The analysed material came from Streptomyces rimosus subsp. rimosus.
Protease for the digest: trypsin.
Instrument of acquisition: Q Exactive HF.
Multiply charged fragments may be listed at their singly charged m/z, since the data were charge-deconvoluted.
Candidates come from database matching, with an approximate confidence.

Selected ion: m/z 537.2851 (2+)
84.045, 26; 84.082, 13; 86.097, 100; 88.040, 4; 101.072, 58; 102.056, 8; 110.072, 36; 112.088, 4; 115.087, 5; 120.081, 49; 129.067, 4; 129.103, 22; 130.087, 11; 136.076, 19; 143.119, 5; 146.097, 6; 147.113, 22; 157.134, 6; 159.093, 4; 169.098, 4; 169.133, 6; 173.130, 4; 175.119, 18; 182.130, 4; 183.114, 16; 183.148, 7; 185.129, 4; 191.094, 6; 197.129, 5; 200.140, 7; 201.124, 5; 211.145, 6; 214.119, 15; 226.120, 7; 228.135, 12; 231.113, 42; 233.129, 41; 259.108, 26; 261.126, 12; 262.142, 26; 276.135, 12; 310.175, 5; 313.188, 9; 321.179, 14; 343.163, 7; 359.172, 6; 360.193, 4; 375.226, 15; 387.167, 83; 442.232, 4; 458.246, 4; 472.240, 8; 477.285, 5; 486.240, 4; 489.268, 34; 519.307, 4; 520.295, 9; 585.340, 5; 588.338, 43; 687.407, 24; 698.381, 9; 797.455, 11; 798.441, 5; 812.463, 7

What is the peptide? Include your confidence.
{"(pyro)-QFQVVNLDK": "almost certain, 99%"}

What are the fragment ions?
mz,ion
84.045,a1+
84.082,immonium K-NH3
86.097,immonium L/I
88.040,immonium D
101.072,immonium Q
120.081,immonium F
129.103,y1-H2O+
130.087,y1-NH3+
147.113,y1+
200.140,int(QV-CO)
214.119,int(VN)
228.135,int(QV)
231.113,a2+
259.108,b2+
262.142,y2+
276.135,int(FQ)
313.188,int(VVN)
343.163,int(NLD)
359.172,a3+
375.226,y3+
387.167,b3+
442.232,int(VNLD)
472.240,y4-NH3+
486.240,b4+
489.268,y4+
588.338,y5+
687.407,y6+
797.455,y7-H2O+
798.441,y7-NH3+

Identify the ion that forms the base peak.
m/z 86.097 corresponds to immonium L/I, i.e. the immonium ion of leucine or isoleucine.

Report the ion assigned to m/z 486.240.
You are looking at b4+ at m/z 486.240, which corresponds to the first 4 residues (QFQV), charge 1+.